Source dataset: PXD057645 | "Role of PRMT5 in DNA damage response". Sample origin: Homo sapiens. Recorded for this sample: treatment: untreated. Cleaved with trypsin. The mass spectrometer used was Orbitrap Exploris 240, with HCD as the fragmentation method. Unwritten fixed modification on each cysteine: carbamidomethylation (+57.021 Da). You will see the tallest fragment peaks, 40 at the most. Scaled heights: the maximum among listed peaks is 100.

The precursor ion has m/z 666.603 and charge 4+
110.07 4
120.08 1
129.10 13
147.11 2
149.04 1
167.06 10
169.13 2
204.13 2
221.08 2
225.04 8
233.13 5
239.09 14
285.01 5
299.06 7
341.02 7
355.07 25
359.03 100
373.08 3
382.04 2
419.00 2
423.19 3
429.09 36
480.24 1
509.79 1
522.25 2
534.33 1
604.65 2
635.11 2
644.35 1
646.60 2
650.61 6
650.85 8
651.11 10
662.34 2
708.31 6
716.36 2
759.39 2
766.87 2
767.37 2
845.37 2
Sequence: M[Oxidation]LKKPKFELGKLM[Oxidation]ELHGEGSSSGK (probable)
Modified residues: oxidation on M1 and oxidation on M13
Calculated monoisotopic mass: 2662.3822 Da
Explained intensity: 24%
Cleavages seen: 8 of 23
Protein: Small ribosomal subunit protein eS1 (RPS3A, P61247)
Protein's organism: Homo sapiens
Neutral mass: 2662.383 Da
Order not fixed by the main ion series: M1-K4, P5-E8, G10-L15, G17-E18, G19-S22
Explained peaks:
110.07	immonium H
120.08	immonium F
129.10	y1-H2O
147.11	y1
204.13	y2
233.13	a2
423.19	y9(2+)
509.79	b8(2+)
522.25	y6
650.61	parent-CH4SO(4+)
650.85	parent-CH4SO(4+)+i
651.11	parent-CH4SO(4+)+2i
662.34	parent-NH3(4+)
708.31	y8
716.36	y20(3+)
766.87	y15(2+)
767.37	y15(2+)+i
845.37	y9